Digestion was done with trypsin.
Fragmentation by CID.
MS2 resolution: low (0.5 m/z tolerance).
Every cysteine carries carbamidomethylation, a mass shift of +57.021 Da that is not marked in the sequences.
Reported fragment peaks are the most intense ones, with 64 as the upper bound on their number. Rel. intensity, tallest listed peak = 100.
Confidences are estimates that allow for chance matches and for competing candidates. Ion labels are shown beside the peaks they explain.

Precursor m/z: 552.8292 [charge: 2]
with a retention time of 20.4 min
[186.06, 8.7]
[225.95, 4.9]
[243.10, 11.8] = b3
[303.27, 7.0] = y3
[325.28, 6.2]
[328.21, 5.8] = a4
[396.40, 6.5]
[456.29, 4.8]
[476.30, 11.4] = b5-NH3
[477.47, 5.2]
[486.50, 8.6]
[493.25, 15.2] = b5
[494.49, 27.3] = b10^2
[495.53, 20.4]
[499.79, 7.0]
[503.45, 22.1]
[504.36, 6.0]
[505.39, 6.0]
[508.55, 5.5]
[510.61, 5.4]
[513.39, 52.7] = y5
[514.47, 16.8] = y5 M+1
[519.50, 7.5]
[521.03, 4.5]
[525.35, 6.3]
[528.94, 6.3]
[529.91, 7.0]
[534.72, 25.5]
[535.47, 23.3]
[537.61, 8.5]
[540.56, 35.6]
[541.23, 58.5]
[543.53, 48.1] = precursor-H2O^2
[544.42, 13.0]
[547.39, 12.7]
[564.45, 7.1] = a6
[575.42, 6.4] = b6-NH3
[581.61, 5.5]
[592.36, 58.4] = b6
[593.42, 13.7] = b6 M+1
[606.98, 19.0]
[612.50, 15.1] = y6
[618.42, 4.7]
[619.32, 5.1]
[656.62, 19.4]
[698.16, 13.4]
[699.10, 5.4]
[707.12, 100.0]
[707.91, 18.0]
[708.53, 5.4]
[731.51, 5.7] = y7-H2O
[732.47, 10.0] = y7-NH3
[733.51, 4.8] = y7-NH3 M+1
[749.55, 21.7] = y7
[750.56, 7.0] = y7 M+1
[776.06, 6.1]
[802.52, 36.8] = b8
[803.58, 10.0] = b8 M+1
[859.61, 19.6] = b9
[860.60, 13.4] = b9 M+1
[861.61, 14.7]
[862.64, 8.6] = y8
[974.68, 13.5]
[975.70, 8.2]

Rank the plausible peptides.
AGNIHVPIGKV 99%

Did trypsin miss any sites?
Missed cleavages: 1; C-terminal to K10.